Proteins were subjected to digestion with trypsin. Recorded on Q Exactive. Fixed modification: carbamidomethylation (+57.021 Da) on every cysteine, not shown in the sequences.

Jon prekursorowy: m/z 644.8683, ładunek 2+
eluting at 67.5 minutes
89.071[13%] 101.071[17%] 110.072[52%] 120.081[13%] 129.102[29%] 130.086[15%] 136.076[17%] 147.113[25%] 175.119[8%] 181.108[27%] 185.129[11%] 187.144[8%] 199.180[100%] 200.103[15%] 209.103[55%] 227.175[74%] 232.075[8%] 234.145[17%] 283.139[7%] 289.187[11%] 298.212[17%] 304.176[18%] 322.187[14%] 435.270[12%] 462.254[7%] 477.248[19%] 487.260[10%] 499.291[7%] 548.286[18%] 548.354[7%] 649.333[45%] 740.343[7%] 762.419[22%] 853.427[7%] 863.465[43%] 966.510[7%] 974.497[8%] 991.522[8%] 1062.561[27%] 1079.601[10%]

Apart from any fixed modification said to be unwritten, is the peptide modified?
No.

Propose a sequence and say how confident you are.
#1 ILAQTITAGMAAK [0.99]

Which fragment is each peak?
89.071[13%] [?] 101.071[17%] [immonium Q] 110.072[52%] [?] 120.081[13%] [?] 129.102[29%] [y1-H2O] 130.086[15%] [y1-NH3] 136.076[17%] [?] 147.113[25%] [y1] 175.119[8%] [?] 181.108[27%] [?] 185.129[11%] [int LA] 187.144[8%] [?] 199.180[100%] [a2] 200.103[15%] [int AQ] 209.103[55%] [?] 227.175[74%] [b2] 232.075[8%] [?] 234.145[17%] [?] 283.139[7%] [?] 289.187[11%] [y3] 298.212[17%] [b3] 304.176[18%] [?] 322.187[14%] [?] 435.270[12%] [?] 462.254[7%] [?] 477.248[19%] [y5] 487.260[10%] [y10-H2O(2+)] 499.291[7%] [?] 548.286[18%] [y6] 548.354[7%] [?] 649.333[45%] [y7] 740.343[7%] [?] 762.419[22%] [y8] 853.427[7%] [?] 863.465[43%] [y9] 966.510[7%] [?] 974.497[8%] [y10-NH3] 991.522[8%] [y10] 1062.561[27%] [y11] 1079.601[10%] [?]
Likely also present: HALIIYDDLSK/2 at m/z 644.35, with b2 209.103, y2 234.145, b3 322.187, b4 435.270, y4 462.254, b5 548.354, y6 740.343, y7 853.427, y8 966.510, y9 1079.601